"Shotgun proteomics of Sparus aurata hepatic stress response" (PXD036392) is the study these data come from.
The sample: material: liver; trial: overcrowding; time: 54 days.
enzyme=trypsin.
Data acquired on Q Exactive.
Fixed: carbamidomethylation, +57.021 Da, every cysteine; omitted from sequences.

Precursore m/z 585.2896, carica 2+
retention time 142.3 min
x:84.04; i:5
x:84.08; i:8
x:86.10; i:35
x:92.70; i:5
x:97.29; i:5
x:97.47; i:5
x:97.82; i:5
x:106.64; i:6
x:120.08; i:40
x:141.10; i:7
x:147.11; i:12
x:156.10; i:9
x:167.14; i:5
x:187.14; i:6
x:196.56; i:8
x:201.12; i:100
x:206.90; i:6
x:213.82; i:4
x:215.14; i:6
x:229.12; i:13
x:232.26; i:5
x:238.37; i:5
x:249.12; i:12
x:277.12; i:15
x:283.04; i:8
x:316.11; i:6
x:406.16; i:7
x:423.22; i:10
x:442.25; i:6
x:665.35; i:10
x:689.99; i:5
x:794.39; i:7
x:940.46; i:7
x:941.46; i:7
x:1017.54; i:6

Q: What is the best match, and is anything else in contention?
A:
1. DIFEEIFEK	0.99

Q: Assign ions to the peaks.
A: 84.04 -> immonium E-H2O, 84.08 -> immonium K-NH3, 86.10 -> immonium L/I, 120.08 -> immonium F, 147.11 -> y1, 201.12 -> a2, 229.12 -> b2, 249.12 -> int FE-CO, 277.12 -> int FE, 406.16 -> int FEE, 423.22 -> y3, 665.35 -> y5, 794.39 -> y6, 941.46 -> y7

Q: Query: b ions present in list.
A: b2.

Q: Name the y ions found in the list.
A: y1, y3, y5, y6 and y7.